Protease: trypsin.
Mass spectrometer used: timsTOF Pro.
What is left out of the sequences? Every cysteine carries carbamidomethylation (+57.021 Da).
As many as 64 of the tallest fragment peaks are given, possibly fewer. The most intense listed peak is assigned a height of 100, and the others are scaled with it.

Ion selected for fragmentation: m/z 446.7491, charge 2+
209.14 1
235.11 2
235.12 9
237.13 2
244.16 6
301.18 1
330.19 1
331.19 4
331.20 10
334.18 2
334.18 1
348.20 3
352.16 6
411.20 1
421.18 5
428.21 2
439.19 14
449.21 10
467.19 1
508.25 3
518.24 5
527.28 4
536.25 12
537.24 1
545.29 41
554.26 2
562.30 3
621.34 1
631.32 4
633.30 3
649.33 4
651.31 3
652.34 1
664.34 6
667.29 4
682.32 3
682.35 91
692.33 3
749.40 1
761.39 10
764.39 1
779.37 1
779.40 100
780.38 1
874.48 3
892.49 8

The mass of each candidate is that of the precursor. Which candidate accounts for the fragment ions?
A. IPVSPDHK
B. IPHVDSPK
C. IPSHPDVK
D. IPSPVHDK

Option B. Matches among the b and y ions: 2 for A, 8 for B, 2 for C and 2 for D.

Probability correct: 0.99
Fragment ions: 779.40 is y7, 682.35 is y6, 545.29 is y5, 439.19 is internal-HVDS, 536.25 is internal-PHVDS, 331.20 is y3, 449.21 is internal-PHVD, 761.39 is y7-H2O, 235.12 is internal-PH, 892.49 is parent, 664.34 is y6-H2O, 244.16 is y2, 352.16 is internal-HVD, 649.33 is b6, 527.28 is y5-H2O, 631.32 is b6-H2O, 348.20 is b3, 562.30 is b5, 633.30 is internal-PHVDSP, 237.13 is internal-HV, 428.21 is y4-H2O, 330.19 is b3-H2O, 621.34 is a6, 209.14 is internal-HV-CO, 334.18 is internal-PHV